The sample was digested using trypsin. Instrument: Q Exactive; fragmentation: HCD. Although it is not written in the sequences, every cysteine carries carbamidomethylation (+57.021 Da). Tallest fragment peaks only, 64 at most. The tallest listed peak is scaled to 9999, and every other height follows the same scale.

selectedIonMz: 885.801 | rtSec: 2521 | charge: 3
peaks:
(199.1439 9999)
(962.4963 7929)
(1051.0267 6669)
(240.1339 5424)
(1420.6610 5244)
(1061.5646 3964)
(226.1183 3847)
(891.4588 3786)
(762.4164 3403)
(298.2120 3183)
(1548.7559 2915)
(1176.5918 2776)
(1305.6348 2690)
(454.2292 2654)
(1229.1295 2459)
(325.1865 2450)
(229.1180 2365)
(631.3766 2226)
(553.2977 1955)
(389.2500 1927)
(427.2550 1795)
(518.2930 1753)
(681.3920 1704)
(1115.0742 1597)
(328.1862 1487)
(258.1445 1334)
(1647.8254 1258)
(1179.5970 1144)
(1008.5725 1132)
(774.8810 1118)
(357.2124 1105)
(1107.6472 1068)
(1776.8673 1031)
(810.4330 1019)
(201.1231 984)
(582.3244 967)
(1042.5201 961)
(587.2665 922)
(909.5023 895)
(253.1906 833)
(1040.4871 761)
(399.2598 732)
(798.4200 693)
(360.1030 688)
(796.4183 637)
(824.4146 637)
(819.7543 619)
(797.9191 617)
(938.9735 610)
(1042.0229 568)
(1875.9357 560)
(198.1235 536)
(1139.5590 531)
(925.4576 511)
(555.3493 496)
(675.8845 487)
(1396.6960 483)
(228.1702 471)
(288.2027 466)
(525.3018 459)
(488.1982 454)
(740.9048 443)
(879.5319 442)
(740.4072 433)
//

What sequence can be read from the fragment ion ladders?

The uncharged mass of the precursor at m/z 885.801 (3+) is 2654.381 Da.

The y series is read from the C-terminus and starts from water plus a proton (19.018):
y2 288.2027: +269.1849 = a gap that could be L/I + R
y3 389.2500: +101.0473 = T
y4 518.2930: +129.0430 = E
y5 631.3766: +113.0836 = L/I
y6 762.4164: +131.0398 = M
y7 891.4588: +129.0424 = E
y8 962.4963: +71.0375 = A
y9 1061.5646: +99.0683 = V
y10 1176.5918: +115.0272 = D
y11 1305.6348: +129.0430 = E
y12 1420.6610: +115.0262 = D
y13 1548.7559: +128.0949 = K
y14 1647.8254: +99.0695 = V
y15 1776.8673: +129.0419 = E
y16 1875.9357: +99.0684 = V
Intact peptide (MH+) less the final y ion: 779.45 = an unread stretch

b series, N-terminal end first, starting from the mass of a proton (1.007):
b2 199.1439: +198.1366 = maybe V + V
b3 298.2120: +99.0681 = V
b4 427.2550: +129.0430 = E
b5 555.3493: +128.0943 = K
b? 879.5319: +324.1826 = an unread stretch
b? 1008.5725: +129.0406 = E
b? 1107.6472: +99.0747 = V

Joining the ladders at b 555.3493 and y 1875.9357: 225.11 = a gap that could be P + Q

So far the sequence reads [198.1366]VEK[225.11]VEVKDEDVAEMLET[269.1849], with masses in place of the unread parts. L = Leu or Ile.

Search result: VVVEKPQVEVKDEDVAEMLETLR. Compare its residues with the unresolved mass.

Gap 198.1366 -> VV (198.137)
Gap 225.11 -> PQ (225.111)
Gap 269.1849 -> LR (269.185)
Its calculated mass is 2654.384 Da, and the precursor gives 2654.381.

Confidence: very strong, 99%
Marked peaks: 288.2027 y2 | 389.2500 y3 | 518.2930 y4 | 631.3766 y5 | 762.4164 y6 | 891.4588 y7 | 962.4963 y8 | 1061.5646 y9 | 1176.5918 y10 | 1305.6348 y11 | 1420.6610 y12 | 1548.7559 y13 | 774.8810 y13^2+ | 1647.8254 y14 | 824.4146 y14^2+ | 1776.8673 y15 | 1875.9357 y16 | 1051.0267 y18^2+ | 1115.0742 y19^2+ | 1179.5970 y20^2+ | 1229.1295 y21^2+ | 819.7543 y21^3+ | 199.1439 b2 | 298.2120 b3 | 427.2550 b4 | 555.3493 b5 | 879.5319 b8 | 1008.5725 b9 | 1107.6472 b10 | 675.8845 b12^2+ | 740.4072 b13^2+ | 797.9191 b14^2+ | 1042.0229 y18-H2O^2+ | 1042.5201 y18-NH3^2+ | 938.9735 b17-NH3^2+ | 399.2598 a4 | 198.1235 int PQ-CO | 201.1231 int VE-CO | 226.1183 int PQ | 228.1702 int VK | 229.1180 int VE | 240.1339 int EK-H2O | 258.1445 int EK | 325.1865 int PQV | 328.1862 int VVE | 357.2124 int VEK | 360.1030 int DED | 454.2292 int PQVE | 488.1982 int KDED | 553.2977 int PQVEV | 681.3920 int PQVEVK | 740.9048 b13^2+ isotope | 798.4200 b14^2+ isotope